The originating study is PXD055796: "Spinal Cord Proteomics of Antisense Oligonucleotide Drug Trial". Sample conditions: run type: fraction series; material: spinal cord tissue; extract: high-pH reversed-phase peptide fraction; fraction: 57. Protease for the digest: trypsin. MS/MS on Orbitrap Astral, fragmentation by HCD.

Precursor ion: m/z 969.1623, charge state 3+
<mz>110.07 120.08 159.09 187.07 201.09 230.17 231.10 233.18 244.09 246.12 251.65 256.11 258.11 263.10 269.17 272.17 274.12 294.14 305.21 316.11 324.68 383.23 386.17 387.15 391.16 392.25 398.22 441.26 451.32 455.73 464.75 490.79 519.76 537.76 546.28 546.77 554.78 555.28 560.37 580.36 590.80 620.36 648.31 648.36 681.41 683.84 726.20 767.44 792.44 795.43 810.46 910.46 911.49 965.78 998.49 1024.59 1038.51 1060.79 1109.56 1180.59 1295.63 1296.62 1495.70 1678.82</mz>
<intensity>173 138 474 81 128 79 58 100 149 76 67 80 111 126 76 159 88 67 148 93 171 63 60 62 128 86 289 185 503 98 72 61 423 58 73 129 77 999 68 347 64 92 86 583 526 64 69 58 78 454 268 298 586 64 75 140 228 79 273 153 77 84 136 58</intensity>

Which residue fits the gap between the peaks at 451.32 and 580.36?
gap=129.04; residue=glutamate (E); residue mass=129.04

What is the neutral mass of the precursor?
Using (m/z − 1.00728) × 3, the mass is 2904.465 Da.

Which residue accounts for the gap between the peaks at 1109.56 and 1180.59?
A gap of 71.03 fits alanine (A), residue mass 71.04.

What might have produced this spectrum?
{"[TMTpro]-SQQFDQAADAELSWITETEK[TMTpro]": "99%"}

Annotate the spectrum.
[(451.32, "y1"), (580.36, "y2"), (681.41, "y3"), (810.46, "y4"), (911.49, "y5"), (1024.59, "y6"), (392.25, "b1"), (648.36, "b3"), (795.43, "b4"), (910.46, "b5"), (1038.51, "b6"), (1109.56, "b7"), (1180.59, "b8"), (1295.63, "b9"), (1495.70, "b11"), (792.44, "y4-H2O"), (620.36, "a3"), (767.44, "a4"), (187.07, "int. AD"), (201.09, "int. AE"), (231.10, "int. TE"), (244.09, "int. DQ"), (246.12, "int. SW-CO"), (256.11, "int. SW-H2O"), (258.11, "int. AAD"), (263.10, "int. FD"), (274.12, "int. SW"), (316.11, "int. DAE"), (386.17, "int. DQAA"), (387.15, "int. ADAE"), (391.16, "int. QFD"), (120.08, "imm. F"), (159.09, "imm. W"), (305.21, "whole tag"), (1296.62, "b9+i")]